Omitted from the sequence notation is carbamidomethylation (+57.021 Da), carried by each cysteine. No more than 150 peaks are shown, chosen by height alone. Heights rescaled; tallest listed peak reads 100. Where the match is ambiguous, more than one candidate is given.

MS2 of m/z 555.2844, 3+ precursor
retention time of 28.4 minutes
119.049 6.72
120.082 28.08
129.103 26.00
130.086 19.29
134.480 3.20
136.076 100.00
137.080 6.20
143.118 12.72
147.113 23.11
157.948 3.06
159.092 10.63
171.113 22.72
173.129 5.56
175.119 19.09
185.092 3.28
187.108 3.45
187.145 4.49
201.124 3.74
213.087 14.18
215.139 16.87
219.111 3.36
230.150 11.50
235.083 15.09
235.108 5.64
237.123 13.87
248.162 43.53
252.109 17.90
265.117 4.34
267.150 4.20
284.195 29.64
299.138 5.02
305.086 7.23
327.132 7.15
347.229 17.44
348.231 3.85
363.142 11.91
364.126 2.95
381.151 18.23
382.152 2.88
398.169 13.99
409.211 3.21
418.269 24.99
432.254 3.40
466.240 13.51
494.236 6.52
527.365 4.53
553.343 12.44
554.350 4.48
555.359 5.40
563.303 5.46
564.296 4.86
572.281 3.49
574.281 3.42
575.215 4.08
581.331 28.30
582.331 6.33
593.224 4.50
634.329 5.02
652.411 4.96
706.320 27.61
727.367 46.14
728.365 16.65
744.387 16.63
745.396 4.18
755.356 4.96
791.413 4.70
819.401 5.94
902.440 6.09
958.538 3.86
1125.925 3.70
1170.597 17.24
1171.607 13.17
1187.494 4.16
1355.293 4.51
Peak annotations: 147.113 is y1 +K; 248.162 is y2 +T; 347.229 is y3 +V; 418.269 is y4 +A; 581.331 is y5 +Y; 744.387 is y6 +Y; 958.538 is y8 +IT; 1170.597 is y10 +PD; 494.236 is b4; 706.320 is b6 +PD; 819.401 is b7 +I; 129.103 is y1-H2O; 130.086 is y1-NH3; 230.150 is y2-H2O; 201.124 is y4-NH3²⁺; 564.296 is y5-NH3; 727.367 is y6-NH3; 902.440 is b8-H2O; 215.139 is a2; 466.240 is a4; 143.118 is AV-CO internal; 171.113 is AV internal; 185.092 is PD-CO internal; 213.087 is PD internal; 235.108 is YA internal; 237.123 is TY-CO internal; 252.109 is NH internal; 265.117 is TY internal; 299.138 is YY-CO internal; 327.132 is YY internal; 363.142 is ENH-H2O internal; 381.151 is ENH internal; 398.169 is YYA internal; 136.076 is imm(Y); 137.080 is imm(Y) M+1; 348.231 is y3 M+1; 382.152 is ENH internal M+1; 582.331 is y5 M+1; 728.365 is y6-NH3 M+1; 745.396 is y6 M+1; 1171.607 is y10 M+1
Putative IDs:
* IENHPDITYYAVTK (99%)
Calculated monoisotopic mass: 1662.8253 Da
Precursor error: +3.6 ppm
Explained intensity: 74%
Backbone bonds with an ion: 9 of 13
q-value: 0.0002
From protein: MTHFR SAM-binding regulatory domain-containing protein (SMACR_00862, A0A8S9A7I5)
Neutral mass: 1662.831 Da

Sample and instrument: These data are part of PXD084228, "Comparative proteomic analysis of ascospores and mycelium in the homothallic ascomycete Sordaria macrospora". The biological material was derived from Sordaria macrospora. Sample conditions: genotype: wild type; medium: SWG medium. Protease used: trypsin. The instrument was Q Exactive HF, and the fragmentation method was HCD.